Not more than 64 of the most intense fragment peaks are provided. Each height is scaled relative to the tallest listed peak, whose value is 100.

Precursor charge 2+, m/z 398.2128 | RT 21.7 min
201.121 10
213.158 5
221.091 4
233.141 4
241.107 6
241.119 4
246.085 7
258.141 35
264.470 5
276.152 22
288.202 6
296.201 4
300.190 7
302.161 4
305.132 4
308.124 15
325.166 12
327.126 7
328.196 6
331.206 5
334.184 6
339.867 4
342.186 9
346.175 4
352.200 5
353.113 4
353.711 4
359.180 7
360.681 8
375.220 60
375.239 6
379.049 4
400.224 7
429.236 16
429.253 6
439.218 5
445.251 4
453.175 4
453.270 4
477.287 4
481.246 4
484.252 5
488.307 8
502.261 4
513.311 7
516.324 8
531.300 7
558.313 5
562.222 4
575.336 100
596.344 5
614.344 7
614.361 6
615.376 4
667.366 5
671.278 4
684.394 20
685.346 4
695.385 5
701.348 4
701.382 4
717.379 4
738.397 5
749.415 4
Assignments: y2 = 276.152, y3 = 375.220, y4 = 488.307, y5 = 575.336, y6 = 738.397, b2 = 221.091, b3 = 308.124, y2-18 = 258.141, y5-17 = 558.313, b5-18 = 502.261, internal SL = 201.121, internal LV = 213.158, internal SLV = 300.190
Best hit: GYSLVEK [98%]
Species: Caulobacter vibrioides; Measured neutral mass: 794.411 Da; Order not shown by the fragments: E6-K7

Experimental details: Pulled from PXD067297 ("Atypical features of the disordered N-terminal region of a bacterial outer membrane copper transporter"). The biological source of the sample is Caulobacter vibrioides NA1000. Sample details: strain: NA1000; medium: PYE. Proteins were cut into peptides with trypsin. Instrument: timsTOF Pro.